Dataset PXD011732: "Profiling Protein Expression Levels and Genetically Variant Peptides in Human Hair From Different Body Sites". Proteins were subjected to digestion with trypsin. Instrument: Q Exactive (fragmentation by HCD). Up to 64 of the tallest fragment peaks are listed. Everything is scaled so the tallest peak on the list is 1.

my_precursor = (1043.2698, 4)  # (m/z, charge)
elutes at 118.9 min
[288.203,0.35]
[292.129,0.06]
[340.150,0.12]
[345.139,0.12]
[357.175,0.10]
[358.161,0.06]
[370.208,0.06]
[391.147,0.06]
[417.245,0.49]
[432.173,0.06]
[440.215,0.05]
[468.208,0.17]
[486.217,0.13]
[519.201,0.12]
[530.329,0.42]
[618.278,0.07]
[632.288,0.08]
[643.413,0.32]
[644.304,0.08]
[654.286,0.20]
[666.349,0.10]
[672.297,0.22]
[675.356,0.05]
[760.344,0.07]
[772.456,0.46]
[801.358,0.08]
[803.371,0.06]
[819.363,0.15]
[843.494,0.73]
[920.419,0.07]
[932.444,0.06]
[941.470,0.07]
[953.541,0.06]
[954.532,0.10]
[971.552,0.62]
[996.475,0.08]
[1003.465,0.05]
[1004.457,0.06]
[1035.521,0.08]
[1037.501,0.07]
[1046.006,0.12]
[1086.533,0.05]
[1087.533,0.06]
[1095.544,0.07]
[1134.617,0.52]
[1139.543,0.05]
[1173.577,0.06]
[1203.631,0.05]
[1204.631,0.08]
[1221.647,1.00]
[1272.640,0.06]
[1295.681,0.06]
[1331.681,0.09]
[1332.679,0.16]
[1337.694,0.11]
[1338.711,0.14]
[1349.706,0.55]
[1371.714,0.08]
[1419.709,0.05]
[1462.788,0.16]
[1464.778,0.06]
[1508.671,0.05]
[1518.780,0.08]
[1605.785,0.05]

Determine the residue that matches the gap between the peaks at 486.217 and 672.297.
For a gap of 186.080, the match is tryptophan (W), with residue mass 186.079.

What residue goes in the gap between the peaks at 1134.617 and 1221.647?
The match is serine (S): gap 87.030, residue mass 87.032.

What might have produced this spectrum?
EVEQWFTTQTEELNKQVVSSSEQLQSYQAEIIELR [0.99]

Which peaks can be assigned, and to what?
288.203,y(2)
292.129,int(YQ)
340.150,b(3)-H2O
345.139,int(SEQ)
357.175,int(VEQ)
358.161,b(3)
370.208,int(QLQ)
391.147,int(SSSE)
417.245,y(3)
432.173,int(SSEQ)
468.208,b(4)-H2O
486.217,b(4)
530.329,y(4)
643.413,y(5)
644.304,a(5)
654.286,b(5)-H2O
666.349,y(11)-H2O^2
672.297,b(5)
675.356,y(11)^2
772.456,y(6)
801.358,b(6)-H2O
819.363,b(6)
843.494,y(7)
920.419,b(7)
932.444,b(15)^2
953.541,y(8)-H2O
954.532,y(8)-NH3
971.552,y(8)
996.475,b(16)^2
1037.501,b(17)-NH3^2
1046.006,b(17)^2
1086.533,b(18)-H2O^2
1095.544,b(18)^2
1134.617,y(9)
1173.577,b(20)-H2O^2
1203.631,y(10)-H2O
1204.631,y(10)-NH3
1221.647,y(10)
1332.679,y(11)-NH3
1349.706,y(11)
1462.788,y(12)

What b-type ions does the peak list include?
b3, b4, b5, b6, b7, b15, b16, b17 and b18.

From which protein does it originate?
Keratin, type I cuticular Ha1 (KRT31, Q15323), residues 242 to 276.

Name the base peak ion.
The signal at m/z 1221.647 corresponds to y(10), namely the last 10 residues (SYQAEIIELR), charge 1+.